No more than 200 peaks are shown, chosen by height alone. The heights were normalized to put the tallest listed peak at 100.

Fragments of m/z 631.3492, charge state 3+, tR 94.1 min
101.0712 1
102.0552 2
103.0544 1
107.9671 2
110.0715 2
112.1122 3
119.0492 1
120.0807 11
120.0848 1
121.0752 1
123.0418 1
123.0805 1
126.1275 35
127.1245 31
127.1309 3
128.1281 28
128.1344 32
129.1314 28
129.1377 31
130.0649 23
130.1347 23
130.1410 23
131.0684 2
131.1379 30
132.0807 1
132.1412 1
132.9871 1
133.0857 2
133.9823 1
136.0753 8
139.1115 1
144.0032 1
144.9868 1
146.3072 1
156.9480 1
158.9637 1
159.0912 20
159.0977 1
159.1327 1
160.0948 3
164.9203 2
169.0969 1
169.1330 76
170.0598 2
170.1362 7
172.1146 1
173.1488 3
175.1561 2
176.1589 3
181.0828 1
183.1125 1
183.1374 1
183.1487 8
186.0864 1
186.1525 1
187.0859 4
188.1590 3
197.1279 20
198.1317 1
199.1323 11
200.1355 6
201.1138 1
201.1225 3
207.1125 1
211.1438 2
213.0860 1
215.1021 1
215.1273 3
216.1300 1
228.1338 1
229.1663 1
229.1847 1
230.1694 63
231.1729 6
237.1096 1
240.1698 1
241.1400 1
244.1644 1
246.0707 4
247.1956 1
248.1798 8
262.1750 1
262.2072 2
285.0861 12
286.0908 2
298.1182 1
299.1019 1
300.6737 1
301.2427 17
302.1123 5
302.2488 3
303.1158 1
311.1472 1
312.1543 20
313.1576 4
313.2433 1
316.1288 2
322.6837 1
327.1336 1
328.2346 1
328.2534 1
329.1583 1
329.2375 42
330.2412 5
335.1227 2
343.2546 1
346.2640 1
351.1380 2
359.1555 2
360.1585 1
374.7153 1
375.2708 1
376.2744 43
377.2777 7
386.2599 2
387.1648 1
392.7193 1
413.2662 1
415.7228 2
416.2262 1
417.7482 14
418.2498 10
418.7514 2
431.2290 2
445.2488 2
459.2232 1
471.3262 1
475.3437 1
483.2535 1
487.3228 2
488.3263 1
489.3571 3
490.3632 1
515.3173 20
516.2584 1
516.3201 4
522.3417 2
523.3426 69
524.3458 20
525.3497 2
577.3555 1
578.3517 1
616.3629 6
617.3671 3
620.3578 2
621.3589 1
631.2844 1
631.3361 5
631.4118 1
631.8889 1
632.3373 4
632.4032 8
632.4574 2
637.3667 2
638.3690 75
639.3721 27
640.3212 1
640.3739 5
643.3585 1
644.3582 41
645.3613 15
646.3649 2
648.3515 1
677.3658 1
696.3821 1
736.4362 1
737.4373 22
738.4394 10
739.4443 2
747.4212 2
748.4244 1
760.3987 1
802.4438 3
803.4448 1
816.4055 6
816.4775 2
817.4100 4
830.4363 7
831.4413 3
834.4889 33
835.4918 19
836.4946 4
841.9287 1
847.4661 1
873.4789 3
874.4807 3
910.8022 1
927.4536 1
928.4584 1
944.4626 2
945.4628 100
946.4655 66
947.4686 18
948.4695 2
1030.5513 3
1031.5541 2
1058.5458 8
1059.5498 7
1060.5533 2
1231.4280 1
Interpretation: [+229.1629]-VWEWDIPVDFK[+229.1629], 0.99
Formula: C87[13C]8H136N16[15N]2O22
Intensity explained: 85%
Organism: Mus musculus
Observed mass: 1891.026 Da
Assigned peaks: y1 376.2744, y2 523.3426, y2²⁺ 262.1750, y3 638.3690, y4 737.4373, y5 834.4889, y5²⁺ 417.7482, b1 329.2375, b2 515.3173, b3 644.3582, b4 830.4363, b5 945.4628, b6 1058.5458, y3-H2O 620.3578, y5-H2O 816.4775, b5-H2O 927.4536, a1 301.2427, a2 487.3228, a3 616.3629, a4 802.4438, a6 1030.5513, internal-PV-CO 169.1330, internal-IP-CO 183.1487, internal-PV 197.1279, internal-IP 211.1438, internal-VD 215.1021, internal-WE-H2O 298.1182, internal-WD 302.1123, internal-PVD 312.1543, internal-WE 316.1288, internal-PVDF 459.2232, imm. E 102.0552, imm. F 120.0807, imm. W 159.0912, whole tag 230.1694, reporter 126.1275, reporter 127.1245, reporter 127.1309, reporter 128.1281, reporter 128.1344, reporter 129.1314, reporter 129.1377, reporter 130.1347, reporter 130.1410, reporter 131.1379, reporter iso1 132.1412, imm. W iso1 160.0948, internal-PV-CO iso1 170.1362, internal-PV iso1 198.1317, whole tag iso1 231.1729, a1 iso1 302.2488, internal-WD iso1 303.1158, internal-PVD iso1 313.1576, b1 iso1 330.2412, y1 iso1 377.2777, y5²⁺ iso1 418.2498, y5²⁺ iso2 418.7514, a2 iso1 488.3263, b2 iso1 516.3201, y2 iso1 524.3458, y2 iso2 525.3497, a3 iso1 617.3671, y3-H2O iso1 621.3589, y3 iso1 639.3721, y3 iso2 640.3739, b3 iso1 645.3613, b3 iso2 646.3649, y4 iso1 738.4394, y4 iso2 739.4443, a4 iso1 803.4448, b4 iso1 831.4413, y5 iso1 835.4918, y5 iso2 836.4946, b5-H2O iso1 928.4584, b5 iso1 946.4655, b5 iso2 947.4686, b5 iso3 948.4695, a6 iso1 1031.5541, b6 iso1 1059.5498, b6 iso2 1060.5533

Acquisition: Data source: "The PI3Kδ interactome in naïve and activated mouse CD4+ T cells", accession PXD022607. Sample organism: Mus musculus. The sample: material: CD4+ T cell blasts; extract: streptavidin affinity purification; mixed: p110δ-AviTag vs control pull-down, unstimulated vs TCR-stimulated. The digesting enzyme was trypsin. The peptide ions were fragmented by HCD; the mass spectrometer was Q Exactive Plus.